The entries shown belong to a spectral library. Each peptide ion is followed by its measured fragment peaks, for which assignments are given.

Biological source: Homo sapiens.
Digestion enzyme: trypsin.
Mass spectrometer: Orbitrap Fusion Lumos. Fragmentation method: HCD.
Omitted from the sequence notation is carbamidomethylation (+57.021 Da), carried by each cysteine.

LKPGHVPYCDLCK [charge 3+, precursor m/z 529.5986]
955.399 100 <y7>
129.102 81 <y1-H2O>
673.304 56 <y11++>
391.208 34 <internal PGHV>
292.140 29 <internal PGH>
825.391 23
478.203 20 <y7++>
205.100 17
363.213 15
1054.467 14 <y8>
110.071 10 <Imm-H>
242.186 9 <b2>
209.103 9
157.097 9
695.284 9 <y5>
849.432 8
233.095 7
147.112 7 <y1>
596.266 7 <y9++>
322.150 7
420.228 7 <y3>
307.143 7 <y2>
237.134 7 <internal HV>
858.347 7 <y6>
178.284 6
547.298 6
694.352 6
175.118 6
413.199 5
418.204 5
533.318 5 <b5>
120.080 4
926.381 4
649.263 4 <internal PYCDL>
592.266 4
136.075 4 <Imm-Y>
209.139 4 <internal HV-CO>
450.282 4
592.315 4
302.700 4
505.235 4
493.750 4
347.166 4
536.180 3 <internal PYCD>
591.311 3
233.128 3
130.086 3 <y1-NH3>
778.394 3
535.253 3 <y4>
737.352 3 <y12++>
594.276 3
809.295 3 <internal PYCDLC>
715.407 3
280.139 3
1039.470 3
937.388 3 <y7-H2O>
632.388 3 <b6>
885.465 3
565.308 3
519.303 3
479.220 2
133.043 2 <Imm-C(cam)>
225.160 2 <b2-NH3>
507.720 2
Match probability: 99%

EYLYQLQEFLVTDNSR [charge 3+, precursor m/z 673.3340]
592.268 100 <y5>
178.282 85
691.336 81 <y6>
120.080 55 <Imm-F>
804.420 41 <y7>
376.193 27 <y3>
136.075 25 <Imm-Y>
951.490 25 <y8>
491.221 22 <y4>
1080.532 21 <y9>
129.102 20
1067.504 19 <b8>
710.351 19
645.409 17
293.113 16 <b2>
532.287 14
1081.518 14
233.165 12
707.383 12
197.128 12
242.149 11 <internal QL>
697.319 11 <b5>
175.119 10 <y1>
185.164 10
292.128 10 <internal YQ>
122.057 10
160.890 10
805.357 10
1215.562 9
792.384 9 <b6-H2O>
114.546 9
215.139 9
201.123 9 <internal VT>
405.666 9
1630.350 9
881.501 9
655.328 8
229.118 8
149.599 8
1059.676 8
203.632 8
645.585 8
187.725 8
110.071 8
324.969 8
130.348 8
260.197 8
114.485 7
353.182 7
130.260 7
203.643 7
465.515 7
265.119 7 <a2>
457.925 7
181.097 7
122.008 7
139.399 7
173.521 7
139.465 7
209.773 7
130.327 7
160.900 7
149.541 7
122.071 7
Match probability: 99%

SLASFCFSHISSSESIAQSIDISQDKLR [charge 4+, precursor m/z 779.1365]
173.128 100 <a2>
972.140 67 <y26+++ isotope>
201.123 46 <b2>
948.462 29 <y25+++ isotope>
974.526 26 <y8>
971.806 22 <y26+++>
1174.642 21 <y10>
746.416 16 <y6>
919.450 15 <y24+++ isotope>
983.001 13 <y18++ isotope>
870.428 12 <y23+++ isotope>
948.128 12 <y25+++>
859.499 11 <y7>
272.160 11 <b3>
966.137 11
1373.738 11 <y12>
1087.610 10 <y9>
687.373 10 <y12++>
1116.569 9
982.499 8 <y18++>
1302.701 7 <y11>
416.298 7 <y3>
587.825 6 <y10++>
1108.073 6 <y20++ isotope>
705.293 6
919.118 6 <y24+++>
861.455 6
870.094 6 <y23+++>
939.485 5 <y17++ isotope>
774.044 5
651.855 5 <y11++>
942.460 5
787.431 5 <y14++>
1540.673 5 <b14>
950.420 5
1039.042 4 <y19++>
430.253 4 <y7++>
1151.086 4 <y21++>
1285.680 4 <y11-NH3>
643.345 4 <y11-NH3++>
1115.567 4
965.803 4
120.081 4 <Imm-F>
175.119 4 <y1>
938.984 4 <y17++>
1612.711 4
1427.591 4
329.128 3
1037.450 3 <b9>
743.915 3 <y13++>
1107.569 3 <y20++>
487.767 3 <y8++>
762.336 3
642.849 3 <y11-H2O++>
1340.555 3
200.103 3 <internal AQ>
1410.581 3
1409.580 3
879.385 3
928.431 3
714.800 3
544.308 3 <y9++>
659.384 3 <y5>
1611.709 3
Match probability: 99%

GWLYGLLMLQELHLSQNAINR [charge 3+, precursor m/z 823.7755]
244.108 100 <b2>
975.531 57 <y17++>
1057.064 50 <y18++>
802.416 34 <y7>
178.284 31
357.192 30 <b3>
1052.557 30 <y9>
890.981 29 <y15++ isotope>
1114.105 29 <y19++ isotope>
833.938 29 <y14++>
216.113 24 <a2>
890.479 24 <y15++>
1294.680 22 <y11>
915.503 19 <y8>
768.418 18 <y13++>
1165.642 18 <y10>
1422.744 15 <y12>
1113.604 14 <y19++>
334.175 11 <internal LYG>
586.330 10
1535.816 9 <y13>
715.388 9 <y6>
136.075 9 <Imm-Y>
947.025 9 <y16++>
249.159 9
240.134 9
245.131 9 <internal LM>
120.081 8
132.080 8
712.376 7
312.171 7
162.326 7
615.317 7
175.119 7 <y1>
662.367 7
130.065 7
714.390 6
187.086 6
415.236 6 <internal GLLM>
159.091 6 <Imm-W>
1148.648 6
228.134 6 <internal IN>
223.703 5
502.233 5 <internal MLQE>
526.784 5 <y9++>
825.427 5 <y14-NH3++>
150.939 5
201.122 5 <internal LS>
123.136 5
723.878 5
197.128 5
402.245 5 <y3>
985.124 5
785.419 5
1240.640 5
327.292 5
205.450 5
150.931 5
129.102 5
588.319 5
131.480 4
736.267 4
1182.151 4
811.719 4
Match probability: 99%

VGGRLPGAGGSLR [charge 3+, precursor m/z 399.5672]
549.312 100 <y12++>
187.143 15
714.389 13 <y8>
175.118 12 <y1>
199.072 11
129.054 10
520.801 10 <y11++>
489.277 10 <y5>
111.044 7
136.075 7
733.340 7
159.091 6
303.213 6
129.102 6 <a2>
617.336 5 <y7>
251.150 5
562.293 5
110.071 5
435.703 4
583.400 4
178.283 4
420.203 4
271.151 4 <internal GGR>
254.124 4
637.378 4 <b7>
147.065 4
827.473 4 <y9>
175.015 4
120.080 3
299.161 3
255.195 3
895.511 3
432.256 3 <y4>
143.117 3
609.346 3
370.219 3 <b4>
356.239 3
328.172 3
357.697 3 <y8++>
384.235 3 <internal GGRL>
158.092 3 <y1-NH3>
810.424 2
147.112 2
716.312 2
581.352 2
334.677 2
313.129 2
483.303 2 <b5>
346.183 2
538.309 2
531.291 2
244.165 2
115.086 2
375.234 2 <y3>
460.226 2
560.314 2 <y6>
288.202 2 <y2>
485.774 2
411.179 2
573.307 2
237.133 2
343.208 2
166.061 2
228.157 2
Match probability: 99%